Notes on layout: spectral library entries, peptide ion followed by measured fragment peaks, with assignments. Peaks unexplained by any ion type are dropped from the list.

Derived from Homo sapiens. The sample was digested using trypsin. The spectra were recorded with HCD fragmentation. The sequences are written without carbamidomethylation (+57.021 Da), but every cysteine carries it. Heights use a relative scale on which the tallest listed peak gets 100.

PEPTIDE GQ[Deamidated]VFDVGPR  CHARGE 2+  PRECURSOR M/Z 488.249
120.081 13 immonium F
159.076 38 a2+
175.119 9 y1+
187.071 95 b2+
201.123 11 internal Q[Deamidated]V-CO
229.120 8 internal Q[Deamidated]V
286.138 10 b3+
329.192 34 y3+
362.169 7 internal VFD
428.259 67 y4+
543.287 53 y5+
690.356 100 y6+
789.425 42 y7+
Estimated confidence: almost certain

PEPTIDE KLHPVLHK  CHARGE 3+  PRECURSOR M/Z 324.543
110.072 100 immonium H
129.102 40 y1-H2O+
130.086 13 y1-NH3+
147.113 8 y1+
169.134 26 internal PV-CO
181.613 4 b3-NH3++
197.128 10 internal PV
223.155 16 internal LH-CO
224.176 2 b2-H2O+
225.160 2 b2-NH3+
235.121 4 internal HP
242.187 4 b2+
251.150 61 internal LH
266.160 15 y2-H2O+
284.172 6 y2+
288.186 13 b5++
297.193 6 y5++
310.212 5 internal PVL
350.218 7 internal VLH
361.235 10 b3-H2O+
362.218 20 b3-NH3+
379.246 22 b3+
397.256 13 y3+
413.755 2 y7-NH3++
447.272 14 internal LHPV
478.315 9 y4-H2O+
496.325 6 y4+
558.344 4 b5-NH3+
575.367 15 b5+
593.377 15 y5+
671.423 6 b6-NH3+
688.451 2 b6+
Estimated confidence: almost certain